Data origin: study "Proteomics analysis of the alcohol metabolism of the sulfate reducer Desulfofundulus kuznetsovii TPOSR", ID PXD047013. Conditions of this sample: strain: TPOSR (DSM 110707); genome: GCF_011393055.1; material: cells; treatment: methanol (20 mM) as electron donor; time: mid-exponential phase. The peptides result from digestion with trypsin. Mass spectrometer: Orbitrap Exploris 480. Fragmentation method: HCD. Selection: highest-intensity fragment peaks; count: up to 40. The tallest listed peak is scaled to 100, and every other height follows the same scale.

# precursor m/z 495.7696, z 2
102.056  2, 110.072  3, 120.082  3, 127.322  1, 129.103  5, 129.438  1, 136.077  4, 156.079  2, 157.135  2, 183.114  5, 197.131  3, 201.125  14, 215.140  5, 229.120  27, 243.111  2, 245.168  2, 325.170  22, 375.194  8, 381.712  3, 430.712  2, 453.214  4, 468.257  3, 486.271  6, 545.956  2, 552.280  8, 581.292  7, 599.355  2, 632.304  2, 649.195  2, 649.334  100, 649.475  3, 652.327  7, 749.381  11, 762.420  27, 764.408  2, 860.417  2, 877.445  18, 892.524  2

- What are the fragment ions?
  {"y3+": 453.21, "y4+": 552.28, "y5+": 649.33, "y5++": 325.17, "y6+": 762.42, "y6++": 381.71, "y7+": 877.45, "b2+": 229.12, "y5-NH3+": 632.30, "y7-NH3+": 860.42, "y7-NH3++": 430.71, "a2+": 201.13, "int. PV": 197.13, "int. PVRD": 468.26, "Y immonium": 136.08}

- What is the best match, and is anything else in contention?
  LDLPVRDY (99%)

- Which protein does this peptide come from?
  Chemotaxis protein CheW (SAMN02745219_00455, A0A1M6BNE9, Desulfofundulus thermosubterraneus), residues 63 to 70.